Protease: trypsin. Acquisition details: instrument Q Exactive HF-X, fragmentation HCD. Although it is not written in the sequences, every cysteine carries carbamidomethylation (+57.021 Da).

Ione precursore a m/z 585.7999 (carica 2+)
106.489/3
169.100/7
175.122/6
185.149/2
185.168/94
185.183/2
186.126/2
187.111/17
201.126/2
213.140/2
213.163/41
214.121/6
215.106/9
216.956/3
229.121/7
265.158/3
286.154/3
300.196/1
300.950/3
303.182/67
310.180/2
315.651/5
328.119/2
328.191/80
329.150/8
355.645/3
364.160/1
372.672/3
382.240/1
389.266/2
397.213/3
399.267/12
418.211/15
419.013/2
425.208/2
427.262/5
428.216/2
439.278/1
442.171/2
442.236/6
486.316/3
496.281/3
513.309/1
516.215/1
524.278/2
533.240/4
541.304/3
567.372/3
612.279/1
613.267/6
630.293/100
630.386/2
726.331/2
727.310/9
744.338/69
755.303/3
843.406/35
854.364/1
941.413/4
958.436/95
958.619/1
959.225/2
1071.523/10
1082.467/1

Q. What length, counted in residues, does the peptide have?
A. 10 amino acid residues.

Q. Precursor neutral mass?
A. The value is 1169.585 Da, the product of (m/z − 1.00728) and 2.

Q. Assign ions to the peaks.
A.
175.122	y1
303.182	y2
418.211	y3
533.240	y4
630.293	y5
315.651	y5^2
744.338	y6
372.672	y6^2
843.406	y7
958.436	y8
1071.523	y9
213.163	b2
328.191	b3
427.262	b4
541.304	b5
286.154	y2-NH3
516.215	y4-NH3
612.279	y5-H2O
613.267	y5-NH3
726.331	y6-H2O
727.310	y6-NH3
364.160	y6-NH3^2
941.413	y8-NH3
310.180	b3-H2O
524.278	b5-NH3
185.168	a2
300.196	a3
399.267	a4
513.309	a5
186.126	int. VN-CO
187.111	int. DV-CO
201.126	int. LD-CO
214.121	int. VN
215.106	int. DV
229.121	int. LD
328.119	int. PDD
329.150	int. DVN
442.236	int. LDVN

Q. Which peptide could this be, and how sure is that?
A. VLDVNPDDQR, high, 99%

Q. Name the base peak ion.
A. At m/z 630.293: y5, corresponding to the last 5 residues (PDDQR), charge 1+.

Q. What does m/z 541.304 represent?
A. You are looking at b5 at m/z 541.304, which corresponds to the first 5 residues (VLDVN), charge 1+.